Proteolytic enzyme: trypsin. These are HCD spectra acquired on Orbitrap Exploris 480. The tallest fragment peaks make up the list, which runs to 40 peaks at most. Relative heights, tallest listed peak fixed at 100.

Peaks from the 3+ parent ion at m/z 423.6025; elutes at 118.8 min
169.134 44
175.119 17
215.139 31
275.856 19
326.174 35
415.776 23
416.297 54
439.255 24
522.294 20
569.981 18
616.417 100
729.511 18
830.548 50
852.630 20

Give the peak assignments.
- y1 +R, 175.119
- y3 +LK, 416.297
- y5 +SL, 616.417
- y7 +TI, 830.548
- y7^2+, 415.776
- b3 +PVE, 326.174
- b4 +I, 439.255
- b5-H2O, 522.294
- a2, 169.134
- int IT, 215.139

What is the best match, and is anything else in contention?
#1 PVEITISLLKR (99%)

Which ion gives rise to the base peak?
The ion y5 accounts for m/z 616.417: the last 5 residues (SLLKR), charge 1+.

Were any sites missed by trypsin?
No cut occurred after K10, so the count is 1.